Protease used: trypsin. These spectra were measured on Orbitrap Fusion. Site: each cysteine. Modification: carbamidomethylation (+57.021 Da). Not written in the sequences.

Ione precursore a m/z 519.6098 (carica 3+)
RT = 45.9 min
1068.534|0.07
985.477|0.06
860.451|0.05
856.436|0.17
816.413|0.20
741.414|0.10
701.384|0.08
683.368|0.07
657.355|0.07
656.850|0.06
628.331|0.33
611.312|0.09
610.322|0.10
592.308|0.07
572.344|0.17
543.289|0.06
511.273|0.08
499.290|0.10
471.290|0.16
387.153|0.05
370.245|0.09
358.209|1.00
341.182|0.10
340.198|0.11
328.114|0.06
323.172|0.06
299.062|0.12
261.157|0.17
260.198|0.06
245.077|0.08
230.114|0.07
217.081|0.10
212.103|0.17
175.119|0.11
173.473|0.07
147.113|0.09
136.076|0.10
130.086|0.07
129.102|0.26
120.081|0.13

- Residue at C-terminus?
  Lysine, written K.

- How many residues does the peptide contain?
  The peptide has 13 residues.

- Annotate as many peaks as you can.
  358.21 y3, 628.33 b5, 129.10 y1-H2O, 816.41 y7, 261.16 y2, 212.10 int. PN, 572.34 y5, 856.44 b7, 471.29 y4, 340.20 y3-H2O, 741.41 b6, 610.32 b5-H2O, 217.08 int. DE-CO, 499.29 b4, 341.18 y3-NH3, 147.11 y1, 611.31 b5-NH3, 370.25 b3, 245.08 int. DE, 701.38 y6, 130.09 y1-NH3, 1068.53 b9-H2O, 683.37 y6-H2O, 985.48 b8, 387.15 int. QEE

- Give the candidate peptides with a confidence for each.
  KLQEEIDETLPNK - 0.99

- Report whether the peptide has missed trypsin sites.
  1 (after K1).